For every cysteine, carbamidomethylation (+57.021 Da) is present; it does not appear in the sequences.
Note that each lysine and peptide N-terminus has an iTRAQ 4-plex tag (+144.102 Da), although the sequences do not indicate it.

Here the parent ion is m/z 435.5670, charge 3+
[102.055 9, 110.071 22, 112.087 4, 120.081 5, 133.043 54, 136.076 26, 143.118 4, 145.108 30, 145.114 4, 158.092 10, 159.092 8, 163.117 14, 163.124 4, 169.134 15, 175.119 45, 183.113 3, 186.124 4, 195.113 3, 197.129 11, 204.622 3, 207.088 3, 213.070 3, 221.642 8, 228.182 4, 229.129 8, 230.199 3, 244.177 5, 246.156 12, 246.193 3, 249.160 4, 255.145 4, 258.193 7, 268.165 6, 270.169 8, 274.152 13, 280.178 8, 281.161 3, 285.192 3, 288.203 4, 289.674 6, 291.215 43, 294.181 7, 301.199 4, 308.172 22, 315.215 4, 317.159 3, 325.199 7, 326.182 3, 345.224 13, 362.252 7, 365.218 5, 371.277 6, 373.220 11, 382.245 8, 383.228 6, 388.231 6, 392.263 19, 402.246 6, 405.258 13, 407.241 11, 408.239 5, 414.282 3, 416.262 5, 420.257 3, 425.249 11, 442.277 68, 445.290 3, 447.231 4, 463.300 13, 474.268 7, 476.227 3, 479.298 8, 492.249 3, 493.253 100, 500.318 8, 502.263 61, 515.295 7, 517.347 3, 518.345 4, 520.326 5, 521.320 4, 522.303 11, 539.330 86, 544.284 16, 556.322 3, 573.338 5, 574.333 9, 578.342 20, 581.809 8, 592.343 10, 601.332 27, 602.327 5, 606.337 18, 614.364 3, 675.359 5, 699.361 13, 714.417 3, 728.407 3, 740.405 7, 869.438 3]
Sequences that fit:
1. YQGICPPVAR (prob. 0.99)
PTMs: only the fixed ones; Elemental formula: C55[13C]3H93N16[15N]O15S; Monoisotopic mass: 1303.6829 Da; Intensity explained: 53%; Cleavages seen: 8 of 9; Taxon: Mus musculus; Neutral mass: 1303.679 Da; Residues the ladder does not order: Q2-G3
Explained peaks: {"y1 +R": 175.12, "y2 +A": 246.16, "y3 +V": 345.22, "y4 +P": 442.28, "y4^2": 221.64, "y5 +P": 539.33, "y5^2": 270.17, "y6 +C": 699.36, "b1 +Y": 308.17, "b3 +QG": 493.25, "b4 +I": 606.34, "y1-NH3": 158.09, "y2-NH3": 229.13, "y4-NH3": 425.25, "y5-NH3": 522.30, "b3-NH3": 476.23, "a1": 280.18, "a2": 408.24, "a4": 578.34, "PV-CO internal": 169.13, "PP internal": 195.11, "PV internal": 197.13, "PVA internal": 268.17, "PPV internal": 294.18, "PPVA internal": 365.22, "imm R-NH3": 112.09, "imm C(cam)": 133.04, "imm Y": 136.08, "intact tag": 145.11}

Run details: The origin of the sample is Mus musculus. The sample: material: sperm; itraq mix: Cmtm4 knockout and wild type. Peptides were produced with trypsin as the protease. The instrument used was Q Exactive.